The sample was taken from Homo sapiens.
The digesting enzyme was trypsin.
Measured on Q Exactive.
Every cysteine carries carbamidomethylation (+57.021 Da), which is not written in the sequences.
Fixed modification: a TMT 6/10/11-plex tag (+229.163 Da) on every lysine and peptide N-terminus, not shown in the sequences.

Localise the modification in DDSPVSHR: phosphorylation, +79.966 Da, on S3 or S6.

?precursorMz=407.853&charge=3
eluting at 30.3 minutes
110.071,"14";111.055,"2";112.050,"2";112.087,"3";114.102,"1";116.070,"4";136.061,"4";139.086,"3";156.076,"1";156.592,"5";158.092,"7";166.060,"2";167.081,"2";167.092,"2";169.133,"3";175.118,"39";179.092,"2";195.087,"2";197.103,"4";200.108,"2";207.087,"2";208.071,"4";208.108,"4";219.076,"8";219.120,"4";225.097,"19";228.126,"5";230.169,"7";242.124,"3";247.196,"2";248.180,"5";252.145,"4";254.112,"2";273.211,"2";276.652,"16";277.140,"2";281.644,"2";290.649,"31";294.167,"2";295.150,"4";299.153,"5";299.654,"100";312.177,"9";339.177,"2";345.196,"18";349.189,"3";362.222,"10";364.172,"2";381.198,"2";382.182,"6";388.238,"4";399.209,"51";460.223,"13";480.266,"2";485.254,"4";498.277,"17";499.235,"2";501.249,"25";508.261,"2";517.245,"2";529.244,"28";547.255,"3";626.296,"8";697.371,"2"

The site that agrees with y3++ at 200.108, y3+ at 399.209 and y4+ at 498.277 is S3 and not S6. The modification is placed on S3, which gives DDS(+79.97)PVSHR.

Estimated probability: 99%
Fragment annotation: 175.118 is y1+, 312.177 is y2+, 156.592 is y2++, 399.209 is y3+, 200.108 is y3++, 498.277 is y4+, 345.196 is b1+, 460.223 is b2+, 158.092 is y1-NH3+, 294.167 is y2-H2O+, 295.150 is y2-NH3+, 381.198 is y3-H2O+, 382.182 is y3-NH3+, 480.266 is y4-H2O+, 529.244 is b3-H3PO4+, 626.296 is b4-H3PO4+, 197.103 is internal SH-CO, 207.087 is internal SH-H2O, 225.097 is internal SH, 110.071 is immonium H, 112.087 is immonium R-NH3, 230.169 is tag ion